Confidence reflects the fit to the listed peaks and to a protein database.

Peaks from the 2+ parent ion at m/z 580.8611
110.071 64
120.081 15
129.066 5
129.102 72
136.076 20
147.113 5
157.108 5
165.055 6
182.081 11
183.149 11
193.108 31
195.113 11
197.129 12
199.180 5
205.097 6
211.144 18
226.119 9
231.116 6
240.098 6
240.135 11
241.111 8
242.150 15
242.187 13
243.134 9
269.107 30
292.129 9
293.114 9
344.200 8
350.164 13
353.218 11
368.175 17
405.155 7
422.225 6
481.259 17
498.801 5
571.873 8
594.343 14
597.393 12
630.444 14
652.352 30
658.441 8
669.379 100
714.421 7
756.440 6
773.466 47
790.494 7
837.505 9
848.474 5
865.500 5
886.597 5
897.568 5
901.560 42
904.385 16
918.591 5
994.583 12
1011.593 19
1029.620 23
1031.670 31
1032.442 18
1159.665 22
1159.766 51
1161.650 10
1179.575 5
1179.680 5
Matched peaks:
b5 658.441
b6 773.466
b7 901.560
b8 1029.620
y2-H2O 242.150
y2-NH3 243.134
b6-NH3 756.440
b8-H2O 1011.593
a5 630.444
immonium F 120.081
Candidates:
1. RLKFIDKQL (prob. 95%)
Calculated mass: 1159.7077 Da
Bond coverage: 4 of 8
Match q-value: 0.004
Neutral mass: 1159.708 Da

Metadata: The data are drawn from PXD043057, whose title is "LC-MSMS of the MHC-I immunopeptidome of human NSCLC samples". The material is from Homo sapiens. The sample: material: lung tumor tissue; clinical group: non-small cell lung carcinoma; extract: MHC class I immunoprecipitation (W6/32), eluted peptides. Enzyme: none (no digestion step). Data were collected on orbitrap.